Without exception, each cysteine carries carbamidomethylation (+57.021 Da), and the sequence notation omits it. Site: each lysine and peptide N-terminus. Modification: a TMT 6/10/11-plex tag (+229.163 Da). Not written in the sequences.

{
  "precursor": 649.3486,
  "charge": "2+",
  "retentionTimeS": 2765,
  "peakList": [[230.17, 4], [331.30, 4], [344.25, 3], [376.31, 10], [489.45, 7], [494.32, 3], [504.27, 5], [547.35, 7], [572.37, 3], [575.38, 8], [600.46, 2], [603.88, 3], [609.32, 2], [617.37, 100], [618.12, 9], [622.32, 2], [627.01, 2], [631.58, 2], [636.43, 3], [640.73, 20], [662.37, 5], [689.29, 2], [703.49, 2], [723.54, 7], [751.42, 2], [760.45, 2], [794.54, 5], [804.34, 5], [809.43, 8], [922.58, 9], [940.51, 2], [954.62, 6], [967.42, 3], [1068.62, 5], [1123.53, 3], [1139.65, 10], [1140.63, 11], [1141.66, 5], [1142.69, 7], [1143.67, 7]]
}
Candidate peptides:
- MADDM[Oxidation]LK, 0.99
Molecular formula: C49[13C]8H98N10[15N]2O17S2; Theoretical neutral mass: 1296.6823 Da; Mass error: +0.2 ppm; Share of listed intensity explained: 23%; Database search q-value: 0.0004; Taxon: Homo sapiens; Residues whose order the peaks leave open: M1-D3
Annotation:
376.31  y(1) +K
489.45  y(2) +L
636.43  y(3) +M[Oxidation]
751.42  y(4) +D
547.35  b(3) +MAD
662.37  b(4) +D
809.43  b(5) +M[Oxidation]
922.58  b(6) +L
640.73  p-H2O 2+

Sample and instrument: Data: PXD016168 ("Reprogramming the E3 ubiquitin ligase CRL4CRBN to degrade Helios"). The biological material was derived from Homo sapiens. Protease: trypsin. Acquisition details: instrument Orbitrap Fusion Lumos, fragmentation CID. Fragment m/z values are accurate only to about 0.5.